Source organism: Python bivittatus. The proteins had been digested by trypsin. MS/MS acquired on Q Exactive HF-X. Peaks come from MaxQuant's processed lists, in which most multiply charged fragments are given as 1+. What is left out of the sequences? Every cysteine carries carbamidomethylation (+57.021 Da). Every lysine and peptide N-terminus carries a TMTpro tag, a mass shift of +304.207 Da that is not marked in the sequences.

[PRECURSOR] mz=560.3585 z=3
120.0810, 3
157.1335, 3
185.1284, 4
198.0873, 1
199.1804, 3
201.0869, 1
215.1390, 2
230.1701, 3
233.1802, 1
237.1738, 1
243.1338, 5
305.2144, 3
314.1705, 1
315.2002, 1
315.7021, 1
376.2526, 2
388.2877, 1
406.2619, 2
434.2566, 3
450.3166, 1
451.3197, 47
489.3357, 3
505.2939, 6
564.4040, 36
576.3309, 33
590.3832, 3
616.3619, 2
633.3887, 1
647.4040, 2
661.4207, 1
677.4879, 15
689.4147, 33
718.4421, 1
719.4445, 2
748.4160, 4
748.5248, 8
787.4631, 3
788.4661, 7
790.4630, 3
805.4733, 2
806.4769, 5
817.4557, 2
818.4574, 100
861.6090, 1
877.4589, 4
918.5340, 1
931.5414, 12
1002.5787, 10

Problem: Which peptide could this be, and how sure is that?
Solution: EAALEIALIK, 0.99

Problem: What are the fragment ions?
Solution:
157.1335,int(AL-CO)
185.1284,int(AL)
215.1390,int(LE-CO)
243.1338,int(LE)
305.2144,whole tag
314.1705,int(ALE)
406.2619,a1
434.2566,b1
451.3197,y1
505.2939,b2
564.4040,y2
576.3309,b3
661.4207,a4
677.4879,y3
689.4147,b4
748.5248,y4
790.4630,a5
818.4574,b5
861.6090,y5
931.5414,b6
1002.5787,b7

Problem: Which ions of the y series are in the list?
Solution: y1, y2, y3, y4 and y5.